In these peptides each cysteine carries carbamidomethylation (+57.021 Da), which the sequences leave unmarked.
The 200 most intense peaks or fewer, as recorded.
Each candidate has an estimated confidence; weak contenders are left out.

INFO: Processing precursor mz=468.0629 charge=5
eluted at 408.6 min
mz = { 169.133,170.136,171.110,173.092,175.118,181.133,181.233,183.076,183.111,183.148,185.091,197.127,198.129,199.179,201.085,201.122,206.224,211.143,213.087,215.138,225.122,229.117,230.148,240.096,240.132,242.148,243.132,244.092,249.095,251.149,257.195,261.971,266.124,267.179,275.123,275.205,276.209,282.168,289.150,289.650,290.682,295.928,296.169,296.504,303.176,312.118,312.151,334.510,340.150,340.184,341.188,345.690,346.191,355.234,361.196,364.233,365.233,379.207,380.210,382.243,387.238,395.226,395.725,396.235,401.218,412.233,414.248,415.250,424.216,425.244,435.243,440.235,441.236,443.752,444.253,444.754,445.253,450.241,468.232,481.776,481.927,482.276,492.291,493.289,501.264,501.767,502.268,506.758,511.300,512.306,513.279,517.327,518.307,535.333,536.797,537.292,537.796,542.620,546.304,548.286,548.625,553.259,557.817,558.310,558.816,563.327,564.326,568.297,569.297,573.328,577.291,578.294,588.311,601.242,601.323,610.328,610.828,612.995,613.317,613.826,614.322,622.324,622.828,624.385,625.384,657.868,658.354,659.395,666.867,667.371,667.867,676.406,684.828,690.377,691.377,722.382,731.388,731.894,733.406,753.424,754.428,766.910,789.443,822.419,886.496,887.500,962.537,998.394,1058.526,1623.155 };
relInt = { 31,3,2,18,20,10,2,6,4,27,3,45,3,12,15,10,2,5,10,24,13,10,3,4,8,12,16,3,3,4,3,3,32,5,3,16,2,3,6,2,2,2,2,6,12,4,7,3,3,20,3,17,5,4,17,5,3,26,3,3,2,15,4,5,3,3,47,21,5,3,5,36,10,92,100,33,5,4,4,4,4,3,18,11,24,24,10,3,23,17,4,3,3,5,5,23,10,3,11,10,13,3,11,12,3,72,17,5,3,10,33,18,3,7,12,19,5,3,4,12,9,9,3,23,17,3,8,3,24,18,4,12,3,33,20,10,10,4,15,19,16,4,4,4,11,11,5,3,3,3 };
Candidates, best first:
1. HQLLALQAELEQTKSELEKK (confident, 99%)
Modified residues: none
Elemental formula: C102H174N28O34
Calculated mass: 2335.2747 Da
Matched intensity: 25%
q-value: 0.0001
Protein match: Leucine zipper transcription factor-like protein 1 (TRIADDRAFT_53552, B3RPI2)
Labelled peaks:
mz,ion
563.33,b5
266.12,b2
379.21,b3
666.87,y11++
537.29,y9-NH3++
610.33,y10++
492.29,b4
667.37,y11++ M+1
361.20,b3-H2O
564.33,b5 M+1
275.21,y2
733.41,y6
601.32,y10-H2O++
676.41,b6
546.30,b5-NH3
731.39,y12++
537.80,y9-NH3++ M+1
722.38,y12-H2O++
658.35,y11-NH3++
536.80,y9-H2O++
610.83,y10++ M+1
962.54,y8
535.33,a5
766.91,y13++
481.78,y8++
822.42,y14-NH3++
667.87,y11++ M+2
355.23,int(QLL)
731.89,y12++ M+1
249.10,b2-NH3
482.28,y8++ M+1
380.21,b3 M+1
257.20,y2-H2O
657.87,y11-H2O++
282.17,b5++
517.33,y4
276.21,y2 M+1
Looks chimeric with: KWVPLEIDPVLHHQR [z=4] - y1 175.12, y2 303.18, b3 414.25, y3 440.24, b4 511.30, y4 577.29, b5 624.39, y5 690.38, b6 753.42, y6 789.44, y7 886.50

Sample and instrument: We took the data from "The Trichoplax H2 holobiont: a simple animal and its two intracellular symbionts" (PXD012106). Source organism: Trichoplax sp. H2. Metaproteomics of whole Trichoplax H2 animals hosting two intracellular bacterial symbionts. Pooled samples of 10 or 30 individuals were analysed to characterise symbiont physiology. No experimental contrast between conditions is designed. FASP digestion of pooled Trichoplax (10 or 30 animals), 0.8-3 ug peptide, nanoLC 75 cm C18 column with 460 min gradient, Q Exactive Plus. Recorded for this sample: material: whole animals. Digestion protease: trypsin. Ions fragmented via HCD.